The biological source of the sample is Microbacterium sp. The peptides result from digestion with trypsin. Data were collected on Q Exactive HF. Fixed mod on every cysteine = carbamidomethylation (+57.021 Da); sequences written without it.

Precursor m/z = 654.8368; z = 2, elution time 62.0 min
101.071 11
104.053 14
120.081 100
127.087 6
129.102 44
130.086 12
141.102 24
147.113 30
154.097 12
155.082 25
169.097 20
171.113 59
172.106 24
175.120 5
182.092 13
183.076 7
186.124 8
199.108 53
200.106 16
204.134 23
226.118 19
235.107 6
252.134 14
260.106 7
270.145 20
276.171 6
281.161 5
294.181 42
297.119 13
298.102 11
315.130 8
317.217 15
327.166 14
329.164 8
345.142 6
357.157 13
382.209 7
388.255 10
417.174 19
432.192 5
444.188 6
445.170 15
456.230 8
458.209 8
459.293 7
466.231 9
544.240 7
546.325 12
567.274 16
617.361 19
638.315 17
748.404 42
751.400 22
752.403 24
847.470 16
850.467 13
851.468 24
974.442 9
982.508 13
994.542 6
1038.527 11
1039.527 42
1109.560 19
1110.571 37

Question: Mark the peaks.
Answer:
  101.071 a_1+
  104.053 M immonium
  120.081 F immonium
  129.102 y_1-H2O+
  130.086 y_1-NH3+
  147.113 y_1+
  171.113 internal-LG
  172.106 a_2+
  182.092 b_2-H2O+
  183.076 b_2-NH3+
  186.124 y_2-H2O+
  200.106 b_2+
  204.134 y_2+
  297.119 b_3-H2O+
  298.102 b_3-NH3+
  315.130 b_3+
  317.217 y_3+
  388.255 y_4+
  444.188 b_4-H2O+
  445.170 b_4-NH3+
  459.293 y_5+
  544.240 b_5-NH3+
  546.325 y_6+
  617.361 y_7+
  748.404 y_8+
  847.470 y_9+
  974.442 b_10-H2O+
  994.542 y_10+
  1109.560 y_11+

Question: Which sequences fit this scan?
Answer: {"QADFVMASAALGK": 0.99}
Likely also present: TPAGMVLATGDFK, 2+, precursor 654.34. Ions: b_2+ 199.108, b_3+ 270.145, y_2+ 294.181, b_4+ 327.166, b_5+ 458.209, y_4+ 466.231, y_5+ 567.274, y_6+ 638.315, y_7+ 751.400, y_8+ 850.467, y_10+ 1038.527